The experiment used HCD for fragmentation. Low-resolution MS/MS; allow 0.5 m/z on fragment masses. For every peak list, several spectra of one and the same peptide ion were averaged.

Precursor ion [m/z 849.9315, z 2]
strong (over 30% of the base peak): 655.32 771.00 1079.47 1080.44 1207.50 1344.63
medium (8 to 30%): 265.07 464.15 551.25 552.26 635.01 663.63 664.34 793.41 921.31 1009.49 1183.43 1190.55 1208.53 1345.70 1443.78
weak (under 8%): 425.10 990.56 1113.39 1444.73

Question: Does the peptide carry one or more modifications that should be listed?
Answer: No, none to report.

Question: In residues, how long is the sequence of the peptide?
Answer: 16 residues long.

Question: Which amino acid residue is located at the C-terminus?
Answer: That is arginine (R).

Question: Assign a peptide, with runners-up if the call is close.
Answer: SAPVHQASQEIGVYGR
Confidence in the match: confident, 99%

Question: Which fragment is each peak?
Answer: 464.15 is a5, 551.25 is y5, 664.34 is y6, 771.00 is y14++, 793.41 is y7, 921.31 is y8, 990.56 is y9-H2O, 1079.47 is y10, 1080.44 is y10 isotope, 1190.55 is y11-NH3, 1207.50 is y11, 1208.53 is y11 isotope, 1344.63 is y12, 1345.70 is y12 isotope, 1443.78 is y13, 1444.73 is y13 isotope